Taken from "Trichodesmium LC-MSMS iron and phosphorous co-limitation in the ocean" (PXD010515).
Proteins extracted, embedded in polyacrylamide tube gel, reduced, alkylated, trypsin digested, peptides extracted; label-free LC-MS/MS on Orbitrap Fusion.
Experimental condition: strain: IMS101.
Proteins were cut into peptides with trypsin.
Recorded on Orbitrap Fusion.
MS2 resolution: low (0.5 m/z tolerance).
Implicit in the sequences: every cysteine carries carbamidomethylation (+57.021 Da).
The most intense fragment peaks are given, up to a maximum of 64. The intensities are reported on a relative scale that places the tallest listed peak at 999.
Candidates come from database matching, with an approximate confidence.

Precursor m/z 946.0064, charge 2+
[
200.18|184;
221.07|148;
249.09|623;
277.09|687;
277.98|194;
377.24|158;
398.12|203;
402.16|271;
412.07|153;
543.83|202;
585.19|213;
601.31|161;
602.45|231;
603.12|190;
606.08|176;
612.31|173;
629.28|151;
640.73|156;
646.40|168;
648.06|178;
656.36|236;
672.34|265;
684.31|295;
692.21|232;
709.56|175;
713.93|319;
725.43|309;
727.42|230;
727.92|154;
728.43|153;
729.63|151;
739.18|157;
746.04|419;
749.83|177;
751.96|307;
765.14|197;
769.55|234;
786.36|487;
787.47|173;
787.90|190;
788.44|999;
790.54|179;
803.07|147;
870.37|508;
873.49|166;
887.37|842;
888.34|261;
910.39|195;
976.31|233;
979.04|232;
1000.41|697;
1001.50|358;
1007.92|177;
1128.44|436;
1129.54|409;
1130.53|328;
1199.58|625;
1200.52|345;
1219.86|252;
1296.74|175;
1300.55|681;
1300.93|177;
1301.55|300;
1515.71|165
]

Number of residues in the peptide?
Peptide length = 17 residues.

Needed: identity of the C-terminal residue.
Arginine (R)

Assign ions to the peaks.
a2	249.09
b2	277.09
y3	402.16
y5	601.31
y6	672.34
b6	692.21
y7	786.36
y7 isotope	787.47
y8-NH3	870.37
y8	887.37
y8 isotope	888.34
y9	1000.41
y9 isotope	1001.50
y10	1128.44
y11	1199.58
y11 isotope	1200.52
y12	1300.55
y14	1515.71

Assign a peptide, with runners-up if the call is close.
IYVSQTAQLTNAAQLNR
Reliability: secure
Also possible: none found